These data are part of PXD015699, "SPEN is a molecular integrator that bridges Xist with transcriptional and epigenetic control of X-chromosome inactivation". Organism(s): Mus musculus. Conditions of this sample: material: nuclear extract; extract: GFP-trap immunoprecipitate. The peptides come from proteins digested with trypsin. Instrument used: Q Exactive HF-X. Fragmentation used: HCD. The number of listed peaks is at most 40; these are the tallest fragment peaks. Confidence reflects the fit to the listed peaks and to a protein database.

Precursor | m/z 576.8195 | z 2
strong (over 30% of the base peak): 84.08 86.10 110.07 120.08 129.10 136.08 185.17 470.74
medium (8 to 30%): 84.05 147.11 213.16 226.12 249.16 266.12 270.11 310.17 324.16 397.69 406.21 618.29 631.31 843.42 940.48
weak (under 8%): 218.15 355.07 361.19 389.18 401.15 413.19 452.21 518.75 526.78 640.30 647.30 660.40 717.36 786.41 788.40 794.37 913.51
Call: LVPGAYLEYK 99%
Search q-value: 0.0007 | Observed mass: 1151.624 Da
Marked peaks:
imm(E-H2O) 84.05
imm(K-NH3) 84.08
imm(L/I) 86.10
y1-H2O 129.10
imm(Y) 136.08
y1 147.11
a2 185.17
b2 213.16
int. PGA 226.12
y2 310.17
int. PGAY 389.18
y8++ 470.74
int. PGAYLE 631.31
y6 786.41
y7 843.42
y8 940.48